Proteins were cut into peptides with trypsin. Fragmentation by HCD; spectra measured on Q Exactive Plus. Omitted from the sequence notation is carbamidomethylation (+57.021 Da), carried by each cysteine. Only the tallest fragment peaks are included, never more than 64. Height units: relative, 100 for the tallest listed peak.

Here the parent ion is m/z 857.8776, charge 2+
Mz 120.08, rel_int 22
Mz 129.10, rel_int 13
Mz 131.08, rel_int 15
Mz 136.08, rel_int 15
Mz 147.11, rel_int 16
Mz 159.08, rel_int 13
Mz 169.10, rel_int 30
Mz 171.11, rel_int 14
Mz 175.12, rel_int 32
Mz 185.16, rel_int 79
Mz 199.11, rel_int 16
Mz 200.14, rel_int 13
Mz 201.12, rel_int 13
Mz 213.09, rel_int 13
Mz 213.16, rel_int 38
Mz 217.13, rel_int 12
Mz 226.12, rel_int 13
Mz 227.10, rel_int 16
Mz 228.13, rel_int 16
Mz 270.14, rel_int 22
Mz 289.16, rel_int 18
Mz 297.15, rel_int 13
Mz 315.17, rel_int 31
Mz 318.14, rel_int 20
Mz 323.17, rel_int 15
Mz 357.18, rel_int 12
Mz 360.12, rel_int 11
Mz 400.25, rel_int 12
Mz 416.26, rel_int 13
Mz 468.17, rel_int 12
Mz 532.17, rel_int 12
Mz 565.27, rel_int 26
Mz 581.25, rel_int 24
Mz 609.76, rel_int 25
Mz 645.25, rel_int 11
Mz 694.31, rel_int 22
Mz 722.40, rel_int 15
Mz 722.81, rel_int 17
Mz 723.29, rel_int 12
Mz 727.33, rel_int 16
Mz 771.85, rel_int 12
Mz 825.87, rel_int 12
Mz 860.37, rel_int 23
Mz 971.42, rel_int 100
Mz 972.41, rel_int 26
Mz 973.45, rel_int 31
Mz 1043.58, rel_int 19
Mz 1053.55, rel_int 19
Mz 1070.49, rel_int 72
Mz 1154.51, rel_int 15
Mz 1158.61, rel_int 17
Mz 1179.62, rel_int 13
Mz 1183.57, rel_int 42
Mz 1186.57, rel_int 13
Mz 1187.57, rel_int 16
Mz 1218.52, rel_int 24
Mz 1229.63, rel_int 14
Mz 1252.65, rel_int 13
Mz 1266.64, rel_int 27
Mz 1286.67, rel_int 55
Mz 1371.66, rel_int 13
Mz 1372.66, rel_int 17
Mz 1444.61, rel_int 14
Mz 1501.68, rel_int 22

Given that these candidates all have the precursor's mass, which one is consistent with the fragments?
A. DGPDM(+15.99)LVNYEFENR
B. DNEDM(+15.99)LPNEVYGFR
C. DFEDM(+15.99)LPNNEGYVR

A, namely DGPDM(+15.99)LVNYEFENR.

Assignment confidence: very likely, 90%
Assigned peaks:
- 971.42: y7
- 1070.49: y8
- 1183.57: y9
- 175.12: y1
- 565.27: y4
- 581.25: b6-CH4SO
- 120.08: Imm-F
- 694.31: y5
- 289.16: y2
- 136.08: Imm-Y
- 532.17: b5
- 468.17: b5-CH4SO
- 771.85: y12 2+
- 825.87: parent-CH4SO 2+
- 360.12: int(PDM(+15.99))
- 645.25: b6